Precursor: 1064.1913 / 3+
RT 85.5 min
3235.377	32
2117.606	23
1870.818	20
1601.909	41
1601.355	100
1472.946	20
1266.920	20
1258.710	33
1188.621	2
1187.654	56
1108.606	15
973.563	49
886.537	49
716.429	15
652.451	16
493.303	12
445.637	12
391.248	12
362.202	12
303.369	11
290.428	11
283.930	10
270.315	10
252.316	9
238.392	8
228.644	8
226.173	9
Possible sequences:
* EGYQGLVDGGQNIQEASWADVSGILQLGGTK 60%
Measured neutral mass: 3189.552 Da
Peak identities:
362.202  y4
716.429  y7
886.537  y9
973.563  y10
1187.654  y12
1258.710  y13

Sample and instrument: Taxonomy: Schistosoma mansoni. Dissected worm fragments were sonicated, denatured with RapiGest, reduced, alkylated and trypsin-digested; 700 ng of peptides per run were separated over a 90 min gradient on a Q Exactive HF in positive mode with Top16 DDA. Conditions of this sample: material: esophageal fragment of adult worm; time: adult, 45 days after mouse infection. Digestion enzyme: trypsin. MS/MS acquired on Q Exactive HF.